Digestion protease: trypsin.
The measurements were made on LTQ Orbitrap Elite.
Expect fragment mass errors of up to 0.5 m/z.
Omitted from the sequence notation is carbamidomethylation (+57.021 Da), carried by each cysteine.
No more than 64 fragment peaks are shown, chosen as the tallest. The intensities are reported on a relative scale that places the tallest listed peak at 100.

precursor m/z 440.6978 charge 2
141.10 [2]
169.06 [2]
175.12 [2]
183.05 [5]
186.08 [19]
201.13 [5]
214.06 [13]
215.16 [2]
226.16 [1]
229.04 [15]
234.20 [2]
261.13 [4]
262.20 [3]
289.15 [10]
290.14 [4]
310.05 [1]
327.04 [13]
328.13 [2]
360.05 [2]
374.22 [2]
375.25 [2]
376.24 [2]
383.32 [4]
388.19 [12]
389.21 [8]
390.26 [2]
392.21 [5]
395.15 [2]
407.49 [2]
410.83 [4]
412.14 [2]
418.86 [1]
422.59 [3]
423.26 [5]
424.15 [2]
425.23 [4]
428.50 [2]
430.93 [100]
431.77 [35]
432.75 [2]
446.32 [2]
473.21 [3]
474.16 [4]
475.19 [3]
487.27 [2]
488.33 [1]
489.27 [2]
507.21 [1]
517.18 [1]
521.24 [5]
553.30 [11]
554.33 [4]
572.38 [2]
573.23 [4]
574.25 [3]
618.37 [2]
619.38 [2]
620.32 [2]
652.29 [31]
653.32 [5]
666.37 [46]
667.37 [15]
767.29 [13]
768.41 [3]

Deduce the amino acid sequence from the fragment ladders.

The neutral mass is 879.381 Da for the 2+ precursor at m/z 440.6978.

y series (read from the C-terminus; start 19.018, water plus a proton):
y2 261.13: +242.11 = perhaps E + L/I, or K/Q + N (order unknown)
y3 392.21: +131.08 = M
y4 521.24: +129.03 = E
y5 652.29: +131.05 = M
y6 767.29: +115.00 = D
Gap from the last y ion to MH+: 113.10 = L/I

Starting from a proton (1.007), the b series reads from the N-terminus:
b2 229.04: +228.03 = perhaps D + L/I, or E + V, or M + P, or N + N (order unknown)
b4 489.27: +260.23 = perhaps E + M, or F + L/I, or L/I + M(+15.99), or P + Y (order unknown)
From: last b ion; to: whole peptide (MH+ - H2O); difference: 373.11 = an unresolved gap

What the steps support is LDMEM<gap 242.11>; they leave the rest open. Mass does not tell L from I, so L stands for either.

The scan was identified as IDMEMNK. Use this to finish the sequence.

242.11 = NK (calculated 242.138)
Calculated mass 879.383 Da; observed 879.381 Da.

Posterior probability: 99%
Fragment assignments:
201.13 a_2
229.04 b_2
261.13 y_2
327.04 y_5 2+
392.21 y_3
489.27 b_4
521.24 y_4
652.29 y_5
653.32 y_5 isotope
767.29 y_6
768.41 y_6 isotope